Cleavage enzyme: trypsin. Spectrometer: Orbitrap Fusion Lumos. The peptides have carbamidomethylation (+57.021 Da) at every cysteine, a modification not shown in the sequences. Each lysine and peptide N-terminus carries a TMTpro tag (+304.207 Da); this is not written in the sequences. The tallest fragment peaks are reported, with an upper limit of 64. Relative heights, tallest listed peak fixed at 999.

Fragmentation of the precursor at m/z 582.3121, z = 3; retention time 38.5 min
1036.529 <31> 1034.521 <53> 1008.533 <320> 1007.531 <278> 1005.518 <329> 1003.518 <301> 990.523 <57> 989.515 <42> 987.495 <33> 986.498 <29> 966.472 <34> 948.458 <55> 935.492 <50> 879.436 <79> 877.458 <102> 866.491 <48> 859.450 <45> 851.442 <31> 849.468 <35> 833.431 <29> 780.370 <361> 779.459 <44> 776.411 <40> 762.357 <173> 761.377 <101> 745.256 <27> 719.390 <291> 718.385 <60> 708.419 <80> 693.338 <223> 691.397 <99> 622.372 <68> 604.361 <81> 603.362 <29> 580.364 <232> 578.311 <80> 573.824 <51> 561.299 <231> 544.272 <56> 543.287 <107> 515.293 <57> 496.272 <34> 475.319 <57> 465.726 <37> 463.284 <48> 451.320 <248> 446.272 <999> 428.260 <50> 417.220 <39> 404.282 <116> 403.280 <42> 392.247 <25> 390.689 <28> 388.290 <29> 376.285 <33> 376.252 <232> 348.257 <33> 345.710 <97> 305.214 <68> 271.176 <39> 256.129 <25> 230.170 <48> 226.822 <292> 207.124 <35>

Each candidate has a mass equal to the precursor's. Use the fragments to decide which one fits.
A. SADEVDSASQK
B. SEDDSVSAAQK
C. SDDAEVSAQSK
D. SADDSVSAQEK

Answer: D
Ion types: b and y; matched: 4 for A, 2 for B, 3 for C and 12 for D.

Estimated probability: 0.99
Assignments:
780.370	b5
451.320	y1
580.364	y2
693.338	b4
762.357	b5-H2O
691.397	y3-NH3
345.710	y3-H2O^2
578.311	b3
708.419	y3
879.436	b6
305.214	whole tag
948.458	b7-H2O
463.284	b2
866.491	y5
779.459	y4
849.468	y5-NH3
966.472	b7
851.442	a6
392.247	b1